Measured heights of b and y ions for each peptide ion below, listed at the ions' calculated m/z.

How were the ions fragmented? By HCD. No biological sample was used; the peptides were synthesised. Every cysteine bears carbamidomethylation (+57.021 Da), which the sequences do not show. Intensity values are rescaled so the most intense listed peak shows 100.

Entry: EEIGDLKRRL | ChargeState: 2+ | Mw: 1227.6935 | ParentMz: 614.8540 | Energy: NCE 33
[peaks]
132.102[2%] <y1>
259.092[42%] <b2>
288.203[8%] <y2>
343.245[100%] <y5(2+)>
372.177[4%] <b3>
400.759[5%] <y6(2+)>
429.269[27%] <y7(2+)>
444.304[2%] <y3>
485.811[74%] <y8(2+)>
544.225[7%] <b5>
549.307[60%] <b9(2+)>
550.333[31%] <y9(2+)>
572.399[7%] <y4>
685.483[9%] <y5>
857.532[9%] <y7>
941.505[4%] <b8>
970.616[3%] <y8>
END

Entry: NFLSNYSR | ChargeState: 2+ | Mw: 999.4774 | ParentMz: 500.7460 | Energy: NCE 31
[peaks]
175.119[6%] <y1>
262.119[25%] <b2>
262.151[4%] <y2>
375.203[16%] <b3>
425.214[6%] <y3>
539.257[15%] <y4>
626.289[96%] <y5>
739.373[100%] <y6>
886.442[4%] <y7>
END

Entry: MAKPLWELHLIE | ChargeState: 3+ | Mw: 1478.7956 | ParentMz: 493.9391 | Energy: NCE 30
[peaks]
148.060[93%] <y1>
203.085[12%] <b2>
261.145[32%] <y2>
428.723[5%] <b7(2+)>
485.265[8%] <b8(2+)>
511.287[18%] <y4>
541.317[15%] <b5>
553.794[100%] <b9(2+)>
575.319[36%] <y9(2+)>
610.336[37%] <b10(2+)>
624.372[15%] <y5>
639.366[15%] <y10(2+)>
674.885[15%] <y11(2+)>
727.396[10%] <b6>
753.414[27%] <y6>
939.493[10%] <y7>
969.523[29%] <b8>
1149.630[27%] <y9>
END

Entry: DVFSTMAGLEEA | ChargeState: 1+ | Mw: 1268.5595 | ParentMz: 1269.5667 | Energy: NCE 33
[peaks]
215.103[53%] <b2>
219.098[9%] <y2>
348.140[7%] <y3>
362.171[100%] <b3>
449.203[24%] <b4>
518.246[7%] <y5>
550.251[24%] <b5>
589.283[15%] <y6>
681.291[26%] <b6>
720.323[12%] <y7>
752.328[28%] <b7>
809.350[42%] <b8>
922.434[9%] <b9>
END

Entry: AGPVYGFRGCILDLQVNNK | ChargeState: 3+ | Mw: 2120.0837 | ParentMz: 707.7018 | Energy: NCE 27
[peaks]
129.066[2%] <b2>
147.113[2%] <y1>
226.119[13%] <b3>
261.156[4%] <y2>
325.187[10%] <b4>
375.199[9%] <y3>
474.267[7%] <y4>
488.250[6%] <b5>
533.250[1%] <b10(2+)>
589.792[2%] <b11(2+)>
602.326[6%] <y5>
703.848[2%] <b13(2+)>
715.410[11%] <y6>
760.390[2%] <b14(2+)>
788.917[6%] <y13(2+)>
817.428[54%] <y14(2+)>
830.437[13%] <y7>
898.959[100%] <y15(2+)>
943.521[7%] <y8>
948.493[19%] <y16(2+)>
997.020[5%] <y17(2+)>
1025.531[2%] <y18(2+)>
1065.493[2%] <b10>
1178.578[2%] <b11>
END

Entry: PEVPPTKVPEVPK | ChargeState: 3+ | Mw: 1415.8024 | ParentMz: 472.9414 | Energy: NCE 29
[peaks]
147.113[19%] <y1>
227.103[79%] <b2>
244.166[75%] <y2>
285.168[21%] <y5(2+)>
326.171[48%] <b3>
334.703[5%] <y6(2+)>
343.234[15%] <y3>
375.213[5%] <b7(2+)>
398.750[2%] <y7(2+)>
423.224[15%] <b4>
424.747[19%] <b8(2+)>
472.277[13%] <y4>
473.274[57%] <b9(2+)>
497.800[11%] <y9(2+)>
537.795[9%] <b10(2+)>
546.327[94%] <y10(2+)>
569.329[100%] <y5>
587.329[8%] <b11(2+)>
595.861[14%] <y11(2+)>
621.324[26%] <b6>
660.382[6%] <y12(2+)>
668.398[22%] <y6>
749.419[18%] <b7>
796.493[8%] <y7>
848.488[25%] <b8>
994.593[11%] <y9>
1074.583[4%] <b10>
END

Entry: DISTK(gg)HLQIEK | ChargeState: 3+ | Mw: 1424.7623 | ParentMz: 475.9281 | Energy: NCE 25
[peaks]
147.113[2%] <y1>
229.118[9%] <b2>
276.155[2%] <y2>
389.239[2%] <y3>
505.293[5%] <y7(2+)>
517.298[2%] <y4>
555.817[7%] <y8(2+)>
599.333[100%] <y9(2+)>
630.382[2%] <y5>
767.441[2%] <y6>
END

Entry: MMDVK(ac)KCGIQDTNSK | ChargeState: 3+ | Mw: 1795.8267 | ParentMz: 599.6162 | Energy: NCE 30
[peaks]
147.113[5%] <y1>
234.145[9%] <y2>
263.088[18%] <b2>
346.664[2%] <y6(2+)>
348.188[7%] <y3>
378.115[20%] <b3>
449.235[16%] <y4>
477.184[2%] <b4>
511.732[1%] <y9(2+)>
564.262[17%] <y5>
575.780[16%] <y10(2+)>
647.289[3%] <b5>
660.832[50%] <y11(2+)>
692.321[27%] <y6>
710.367[27%] <y12(2+)>
767.880[100%] <y13(2+)>
805.405[4%] <y7>
833.400[50%] <y14(2+)>
862.427[16%] <y8>
992.436[5%] <b8>
1022.457[28%] <y9>
1150.552[16%] <y10>
1320.658[3%] <y11>
END